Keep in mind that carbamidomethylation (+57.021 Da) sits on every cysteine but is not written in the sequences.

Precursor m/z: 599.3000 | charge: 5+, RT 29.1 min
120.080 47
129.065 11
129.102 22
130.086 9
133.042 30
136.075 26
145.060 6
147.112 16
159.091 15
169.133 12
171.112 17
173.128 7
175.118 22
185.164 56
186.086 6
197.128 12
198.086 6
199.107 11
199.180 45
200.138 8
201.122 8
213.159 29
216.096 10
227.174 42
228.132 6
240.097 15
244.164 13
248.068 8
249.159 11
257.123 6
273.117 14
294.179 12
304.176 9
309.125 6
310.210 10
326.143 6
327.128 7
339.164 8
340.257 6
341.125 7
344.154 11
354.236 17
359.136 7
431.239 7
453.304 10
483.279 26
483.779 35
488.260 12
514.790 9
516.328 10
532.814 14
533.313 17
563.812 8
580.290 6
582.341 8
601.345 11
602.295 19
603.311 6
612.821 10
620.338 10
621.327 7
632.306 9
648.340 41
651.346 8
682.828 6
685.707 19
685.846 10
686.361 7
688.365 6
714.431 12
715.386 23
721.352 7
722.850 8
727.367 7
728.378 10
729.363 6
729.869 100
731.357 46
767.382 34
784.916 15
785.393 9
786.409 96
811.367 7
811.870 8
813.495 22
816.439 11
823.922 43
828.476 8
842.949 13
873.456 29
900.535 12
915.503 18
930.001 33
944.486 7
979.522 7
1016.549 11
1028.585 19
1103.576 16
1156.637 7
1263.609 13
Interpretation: VLFRPTVSQQQSCPTCSTSLLNGHFK
Probability correct: 0.99
Modified residues: only the fixed ones; Molecular formula: C129H206N38O40S2; Theoretical neutral mass: 2991.4695 Da; Share of listed intensity explained: 34%; Cleavages seen: 21 of 25; Peptide ends: one end was not made by the enzyme
Ion assignments:
imm F: 120.080
y1-18: 129.102
y1-17: 130.086
imm C(cam): 133.042
y1: 147.112
a2: 185.164
b2: 213.159
y2: 294.179
SQQ-18 internal: 326.143
CPT-18 internal: 341.125
SQQ internal: 344.154
CPT internal: 359.136
y3: 431.239
y4: 488.260
b9^2: 514.790
b4: 516.328
y5: 602.295
y11^2: 632.306
y12^2: 682.828
b12^2: 686.361
b6: 714.431
y6: 715.386
y13-17^2: 722.850
y13^2: 731.357
y14^2: 811.367
y14^2 isotope: 811.870
b7: 813.495
y7: 828.476
b8: 900.535
y8: 915.503
y9: 1016.549
b9: 1028.585
y10: 1103.576
b10: 1156.637
y11: 1263.609

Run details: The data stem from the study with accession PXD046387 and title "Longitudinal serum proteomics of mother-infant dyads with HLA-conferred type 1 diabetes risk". The sample material stems from Homo sapiens. Sample conditions: material: cord blood serum; clinical group: HLA-conferred type 1 diabetes risk; time: birth. Cleaved with trypsin. Mass spectrometer Q Exactive HF, fragmentation HCD.